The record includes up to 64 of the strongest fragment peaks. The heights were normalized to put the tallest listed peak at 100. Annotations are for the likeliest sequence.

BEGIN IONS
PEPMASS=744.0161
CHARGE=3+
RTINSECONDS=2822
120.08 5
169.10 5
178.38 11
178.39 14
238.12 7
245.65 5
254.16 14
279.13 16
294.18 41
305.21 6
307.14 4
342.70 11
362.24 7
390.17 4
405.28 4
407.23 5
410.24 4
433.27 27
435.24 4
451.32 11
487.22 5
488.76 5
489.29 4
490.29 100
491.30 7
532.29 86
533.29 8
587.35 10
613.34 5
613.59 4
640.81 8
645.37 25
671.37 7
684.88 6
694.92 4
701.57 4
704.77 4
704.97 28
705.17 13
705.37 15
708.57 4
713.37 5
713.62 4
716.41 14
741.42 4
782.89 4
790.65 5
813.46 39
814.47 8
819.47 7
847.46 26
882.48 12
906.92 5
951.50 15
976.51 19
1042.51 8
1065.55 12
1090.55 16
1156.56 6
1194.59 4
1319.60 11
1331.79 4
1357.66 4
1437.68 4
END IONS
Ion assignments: nothing assigned
Best candidate: unknown

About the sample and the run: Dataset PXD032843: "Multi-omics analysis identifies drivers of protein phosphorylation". Sample species: Mus musculus. Sample details: strain: Collaborative Cross strains (mixed in multiplex); material: kidney; treatment: fasted 6 hours; extract: Fe-NTA phosphopeptide enrichment; multiplexed samples: male and female mice of 58 Collaborative Cross strains plus pooled reference. The enzyme used for digestion was trypsin. Dissociation method: HCD. MS2 resolution: low (0.5 m/z tolerance).